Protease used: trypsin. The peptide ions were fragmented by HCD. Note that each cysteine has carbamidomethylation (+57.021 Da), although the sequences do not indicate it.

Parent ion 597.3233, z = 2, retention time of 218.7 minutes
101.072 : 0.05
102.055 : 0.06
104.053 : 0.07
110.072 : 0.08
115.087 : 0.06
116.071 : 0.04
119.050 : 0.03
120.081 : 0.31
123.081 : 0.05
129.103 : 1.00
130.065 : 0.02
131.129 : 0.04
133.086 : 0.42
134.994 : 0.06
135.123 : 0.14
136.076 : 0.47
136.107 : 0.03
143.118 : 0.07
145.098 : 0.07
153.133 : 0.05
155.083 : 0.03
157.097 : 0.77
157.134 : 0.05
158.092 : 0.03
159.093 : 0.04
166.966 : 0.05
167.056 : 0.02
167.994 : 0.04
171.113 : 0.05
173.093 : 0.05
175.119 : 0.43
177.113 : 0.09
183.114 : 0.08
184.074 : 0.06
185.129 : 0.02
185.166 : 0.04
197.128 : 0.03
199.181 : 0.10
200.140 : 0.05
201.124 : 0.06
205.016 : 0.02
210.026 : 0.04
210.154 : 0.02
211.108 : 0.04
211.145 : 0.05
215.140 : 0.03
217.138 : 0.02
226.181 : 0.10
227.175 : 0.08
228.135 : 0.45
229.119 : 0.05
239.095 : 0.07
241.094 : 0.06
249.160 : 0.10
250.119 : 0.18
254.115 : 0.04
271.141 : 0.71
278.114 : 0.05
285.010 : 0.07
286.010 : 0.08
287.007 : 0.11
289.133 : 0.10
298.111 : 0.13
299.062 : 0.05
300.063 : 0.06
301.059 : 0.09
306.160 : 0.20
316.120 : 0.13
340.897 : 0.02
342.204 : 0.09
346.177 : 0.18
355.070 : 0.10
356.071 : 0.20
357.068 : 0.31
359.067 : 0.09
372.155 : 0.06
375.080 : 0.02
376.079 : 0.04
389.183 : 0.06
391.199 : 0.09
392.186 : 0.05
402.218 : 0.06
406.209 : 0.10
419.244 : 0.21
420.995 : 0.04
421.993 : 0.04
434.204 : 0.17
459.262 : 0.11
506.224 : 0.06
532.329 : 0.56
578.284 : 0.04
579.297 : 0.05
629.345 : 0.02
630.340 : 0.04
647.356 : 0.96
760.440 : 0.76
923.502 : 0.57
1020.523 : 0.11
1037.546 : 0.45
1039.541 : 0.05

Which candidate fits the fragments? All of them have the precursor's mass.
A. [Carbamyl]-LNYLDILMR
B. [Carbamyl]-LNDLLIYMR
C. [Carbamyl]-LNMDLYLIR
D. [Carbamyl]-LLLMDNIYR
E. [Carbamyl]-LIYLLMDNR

Option: A; peptide: [Carbamyl]-LNYLDILMR.

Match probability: 0.99
Peak labels: 104.05 (imm. M), 129.10 (a1), 136.08 (imm. Y), 157.10 (b1), 158.09 (y1-17), 175.12 (y1), 199.18 (IL-28 internal), 201.12 (LD-28 internal), 227.18 (IL internal), 229.12 (LD internal), 250.12 (NY-28 internal), 254.12 (b2-17), 271.14 (b2), 278.11 (NY internal), 289.13 (y2-17), 306.16 (y2), 342.20 (LDI internal), 391.20 (NYL internal), 402.22 (y3-17), 406.21 (a3), 419.24 (y3), 434.20 (b3), 506.22 (NYLD internal), 532.33 (y4), 629.35 (y5-18), 647.36 (y5), 760.44 (y6), 923.50 (y7), 1020.52 (y8-17), 1037.55 (y8)